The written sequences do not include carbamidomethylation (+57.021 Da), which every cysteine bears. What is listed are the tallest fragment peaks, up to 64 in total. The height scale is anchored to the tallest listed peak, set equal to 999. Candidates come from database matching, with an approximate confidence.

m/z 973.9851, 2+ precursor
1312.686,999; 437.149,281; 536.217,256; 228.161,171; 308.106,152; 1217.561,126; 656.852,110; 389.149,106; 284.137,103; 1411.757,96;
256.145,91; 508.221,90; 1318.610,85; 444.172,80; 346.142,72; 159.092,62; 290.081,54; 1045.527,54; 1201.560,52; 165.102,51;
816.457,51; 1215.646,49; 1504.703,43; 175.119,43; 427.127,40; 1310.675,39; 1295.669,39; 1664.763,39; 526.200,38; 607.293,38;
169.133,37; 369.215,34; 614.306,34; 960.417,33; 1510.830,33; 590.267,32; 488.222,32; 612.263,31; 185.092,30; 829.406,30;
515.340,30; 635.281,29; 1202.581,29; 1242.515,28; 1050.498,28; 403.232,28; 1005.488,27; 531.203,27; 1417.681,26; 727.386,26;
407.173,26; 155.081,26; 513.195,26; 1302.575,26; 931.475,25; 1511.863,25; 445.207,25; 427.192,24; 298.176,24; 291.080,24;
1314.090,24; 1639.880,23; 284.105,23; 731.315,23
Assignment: FCEVVPGLNDTAENLLR
Match confidence: 99%
Mods: only the fixed ones; Theoretical neutral mass: 1945.9568 Da; Intensity explained: 57%; Bond coverage: 9 of 16; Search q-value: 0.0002; Order taken from the database: F1-C2, G7-L8, T11-L16
Peaks accounted for: 155.081: int(PG), 175.119: y1, 290.081: int(CE), 308.106: b2, 389.149: int(CEV), 437.149: b3, 508.221: a4, 536.217: b4, 607.293: a5, 635.281: b5, 656.852: y12++, 816.457: y7, 931.475: y8, 1045.527: y9, 1215.646: y11, 1295.669: y12-NH3, 1312.686: y12, 1411.757: y13, 1510.830: y14, 1639.880: y15

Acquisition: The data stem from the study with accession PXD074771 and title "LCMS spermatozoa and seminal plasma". This sample is of Equus caballus origin. The sample: material: spermatozoa (semen pellet). Proteolysis: trypsin. Note that the data were acquired on Q Exactive HF with HCD fragmentation.